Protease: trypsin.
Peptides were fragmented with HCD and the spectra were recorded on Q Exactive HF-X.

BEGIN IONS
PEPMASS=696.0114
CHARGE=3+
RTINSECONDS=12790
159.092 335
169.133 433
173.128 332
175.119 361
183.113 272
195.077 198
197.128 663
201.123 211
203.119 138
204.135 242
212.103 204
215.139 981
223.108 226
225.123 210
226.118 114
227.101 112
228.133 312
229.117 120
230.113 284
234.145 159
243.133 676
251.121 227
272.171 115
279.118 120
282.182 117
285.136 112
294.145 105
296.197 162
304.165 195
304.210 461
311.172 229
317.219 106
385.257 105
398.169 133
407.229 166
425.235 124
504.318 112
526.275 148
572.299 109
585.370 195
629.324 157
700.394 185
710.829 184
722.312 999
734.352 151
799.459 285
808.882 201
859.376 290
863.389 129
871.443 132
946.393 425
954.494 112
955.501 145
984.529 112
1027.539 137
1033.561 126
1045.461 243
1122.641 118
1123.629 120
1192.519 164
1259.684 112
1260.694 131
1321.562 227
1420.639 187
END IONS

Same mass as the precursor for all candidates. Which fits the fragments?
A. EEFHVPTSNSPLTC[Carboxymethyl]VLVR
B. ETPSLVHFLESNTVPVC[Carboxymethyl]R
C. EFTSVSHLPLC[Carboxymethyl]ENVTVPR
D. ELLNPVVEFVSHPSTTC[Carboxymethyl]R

D (ELLNPVVEFVSHPSTTC[Carboxymethyl]R).

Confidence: 99%
Fragment matches: 175.119 -> y_1; 215.139 -> a_2; 225.123 -> b_2-H2O; 243.133 -> b_2; 425.235 -> int. PVVE; 572.299 -> int. PVVEF; 710.829 -> y_12^2; 722.312 -> y_6; 808.882 -> y_14^2; 859.376 -> y_7; 946.393 -> y_8; 1045.461 -> y_9; 1122.641 -> b_10-H2O; 1192.519 -> y_10; 1321.562 -> y_11; 1420.639 -> y_12